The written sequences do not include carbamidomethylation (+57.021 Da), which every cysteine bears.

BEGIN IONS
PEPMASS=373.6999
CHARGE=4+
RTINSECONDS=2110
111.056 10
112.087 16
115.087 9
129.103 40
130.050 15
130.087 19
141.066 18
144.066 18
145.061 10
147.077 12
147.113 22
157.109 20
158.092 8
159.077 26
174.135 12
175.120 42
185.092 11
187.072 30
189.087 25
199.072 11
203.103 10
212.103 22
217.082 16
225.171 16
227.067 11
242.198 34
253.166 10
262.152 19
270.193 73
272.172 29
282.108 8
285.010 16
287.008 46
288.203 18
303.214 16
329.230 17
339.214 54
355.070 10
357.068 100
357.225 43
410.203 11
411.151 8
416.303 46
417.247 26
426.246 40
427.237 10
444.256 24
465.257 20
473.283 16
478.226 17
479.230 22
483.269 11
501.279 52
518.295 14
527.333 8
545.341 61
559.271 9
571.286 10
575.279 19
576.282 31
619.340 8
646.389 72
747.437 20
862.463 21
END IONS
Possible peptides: {"RLSSGEDTTELRK": "high"}
Molecular formula: C60H106N20O24
Monoisotopic mass: 1490.7689 Da
Share of listed intensity explained: 53%
Cleavages seen: 10 of 12
Source protein: RNA-binding protein 27 (RBM27, Q9P2N5)
Residues the ladder does not order: R1-L2, E10-L11
What each peak is: 112.09: immonium R-17, 129.10: y1-18, 130.09: y1-17, 145.06: internal SG, 147.11: y1, 159.08: internal GE-28, 185.09: internal TT-18, 187.07: internal GE, 189.09: internal DT-28, 199.07: internal DT-18, 203.10: internal TT, 217.08: internal DT, 242.20: a2, 253.17: b2-17, 270.19: b2, 303.21: y2, 329.23: a3, 339.21: b3-18, 357.23: b3, 426.25: b4-18, 444.26: b4, 473.28: a5, 483.27: b5-18, 501.28: b5, 527.33: y4-18, 545.34: y4, 646.39: y5, 747.44: y6, 862.46: y7

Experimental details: Species of origin: Homo sapiens. Cleaved with trypsin. The spectra were recorded with HCD fragmentation.